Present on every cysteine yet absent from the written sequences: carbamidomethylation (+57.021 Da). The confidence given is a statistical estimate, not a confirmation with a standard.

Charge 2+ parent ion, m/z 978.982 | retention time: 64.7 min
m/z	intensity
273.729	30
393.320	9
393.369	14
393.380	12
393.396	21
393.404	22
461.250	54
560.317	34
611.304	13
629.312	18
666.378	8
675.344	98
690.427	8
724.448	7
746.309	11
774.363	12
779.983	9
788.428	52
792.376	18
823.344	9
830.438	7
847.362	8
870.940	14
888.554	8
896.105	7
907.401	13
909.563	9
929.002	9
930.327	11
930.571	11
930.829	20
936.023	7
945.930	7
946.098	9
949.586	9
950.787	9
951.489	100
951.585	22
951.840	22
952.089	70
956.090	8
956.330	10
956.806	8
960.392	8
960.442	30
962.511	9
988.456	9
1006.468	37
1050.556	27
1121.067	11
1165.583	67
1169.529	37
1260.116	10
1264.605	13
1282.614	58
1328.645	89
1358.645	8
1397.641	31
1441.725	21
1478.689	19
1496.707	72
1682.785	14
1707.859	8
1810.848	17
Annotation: y3 at 461.250, y4 at 560.317, y5 at 675.344, y6 at 788.428, y7 at 951.489, y8 at 1050.556, y9 at 1165.583, y10 at 1328.645, y11 at 1441.725, y14++ at 870.940, b6 at 629.312, b7 at 792.376, b8 at 907.401, b9 at 1006.468, b10 at 1169.529, b11 at 1282.614, b12 at 1397.641, b13 at 1496.707, b14 at 1682.785, b15 at 1810.848, b6-H2O at 611.304, b7-H2O at 774.363, b9-H2O at 988.456, b11-H2O at 1264.605, b13-H2O at 1478.689
Candidate sequences:
  SEIDALYDVYLDVWQK (99%)
Mods: none
Chemical formula: C91H133N19O29
Calculated mass: 1955.9517 Da
Share of listed intensity explained: 65%
Bond coverage: 12 of 15
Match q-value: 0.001
From protein: Deoxyribonuclease-1 (Dnase1, P49183)
Protein positions: 164-179
Protein's organism: Mus musculus
Termini: one end was not made by the enzyme

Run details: Taxon: Mus musculus. The sample: genotype: humanized sickle cell disease (Townes); material: urinary exosomes. Enzyme: trypsin. Acquisition details: instrument LTQ Orbitrap, fragmentation CID.